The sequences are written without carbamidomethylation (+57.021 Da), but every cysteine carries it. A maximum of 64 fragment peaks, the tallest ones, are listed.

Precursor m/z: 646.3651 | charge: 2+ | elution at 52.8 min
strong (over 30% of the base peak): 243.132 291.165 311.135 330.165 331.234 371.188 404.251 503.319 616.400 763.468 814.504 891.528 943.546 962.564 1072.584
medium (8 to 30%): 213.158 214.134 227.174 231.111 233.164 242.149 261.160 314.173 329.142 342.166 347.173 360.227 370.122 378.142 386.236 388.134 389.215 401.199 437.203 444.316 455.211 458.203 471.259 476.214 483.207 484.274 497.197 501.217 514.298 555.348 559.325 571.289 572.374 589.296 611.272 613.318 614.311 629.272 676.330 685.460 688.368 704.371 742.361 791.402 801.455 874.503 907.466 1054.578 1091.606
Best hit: SLEAQFLVLSGK
Certainty: almost certain
Lower-ranked matches: nothing close
Modified residues: none
Formula: C59H98N14O18
Error: -2.1 ppm
Cleavages seen: 8 of 11
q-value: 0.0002
Order not fixed by the main ion series: S1-L2, S10-K12
Fragment annotation: 291.165 is y3 | 311.135 is internal EAQ-H2O | 314.173 is internal LEA | 329.142 is internal EAQ | 330.165 is b3 | 347.173 is internal AQF | 360.227 is internal FLV | 386.236 is y4-H2O | 389.215 is internal QFL | 401.199 is b4 | 404.251 is y4 | 476.214 is internal EAQF | 503.319 is y5 | 616.400 is y6 | 676.330 is b6 | 763.468 is y7 | 874.503 is y8-NH3 | 891.528 is y8 | 962.564 is y9 | 1091.606 is y10

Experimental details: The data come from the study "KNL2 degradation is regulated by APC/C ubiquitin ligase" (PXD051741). Sample from Arabidopsis thaliana. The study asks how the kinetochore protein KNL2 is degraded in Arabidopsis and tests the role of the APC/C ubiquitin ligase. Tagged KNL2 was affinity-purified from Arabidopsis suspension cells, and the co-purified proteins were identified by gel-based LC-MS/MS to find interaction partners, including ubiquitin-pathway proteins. The peptides result from digestion with trypsin. Data acquired on maXis.